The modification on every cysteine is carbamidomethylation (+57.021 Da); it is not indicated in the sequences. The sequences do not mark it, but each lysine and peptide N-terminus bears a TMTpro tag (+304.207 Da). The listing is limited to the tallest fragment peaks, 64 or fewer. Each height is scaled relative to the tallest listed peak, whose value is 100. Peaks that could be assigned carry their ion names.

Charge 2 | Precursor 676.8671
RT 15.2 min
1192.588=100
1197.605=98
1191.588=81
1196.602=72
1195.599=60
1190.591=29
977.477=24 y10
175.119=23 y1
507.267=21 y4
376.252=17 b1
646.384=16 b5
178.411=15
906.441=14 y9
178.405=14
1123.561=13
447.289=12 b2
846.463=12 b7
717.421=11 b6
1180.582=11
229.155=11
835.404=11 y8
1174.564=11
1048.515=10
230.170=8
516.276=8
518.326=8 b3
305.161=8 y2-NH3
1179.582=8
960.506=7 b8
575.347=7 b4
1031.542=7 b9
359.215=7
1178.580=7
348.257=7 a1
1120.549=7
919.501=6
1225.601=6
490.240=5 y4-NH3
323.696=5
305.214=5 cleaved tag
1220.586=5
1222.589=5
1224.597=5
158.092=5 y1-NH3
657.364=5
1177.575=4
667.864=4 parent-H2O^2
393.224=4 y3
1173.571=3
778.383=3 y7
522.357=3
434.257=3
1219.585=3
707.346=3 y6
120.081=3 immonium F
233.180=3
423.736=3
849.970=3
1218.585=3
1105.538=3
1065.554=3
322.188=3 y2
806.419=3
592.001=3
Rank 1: AAAGAAENAFR
Estimated confidence: firm, 99%
Elemental formula: C52[13C]7H94N16[15N]2O18; Theoretical neutral mass: 1351.7169 Da; Precursor error: +2.0 ppm; Taxon: Homo sapiens; Order not fixed by the main ion series: none

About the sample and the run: Sample origin: Homo sapiens. Conditions of this sample: strain: HCT116; material: cell lysate; extract: soluble fraction after 48-58 °C heat gradient; multiplexed treatments: water control, O-acetyl-ADP-ribose, ADP-ribose, nicotinamide, NAD, AMP (1 mM each). The peptides result from digestion with trypsin. The instrument was Orbitrap Fusion Lumos, and the fragmentation method was HCD.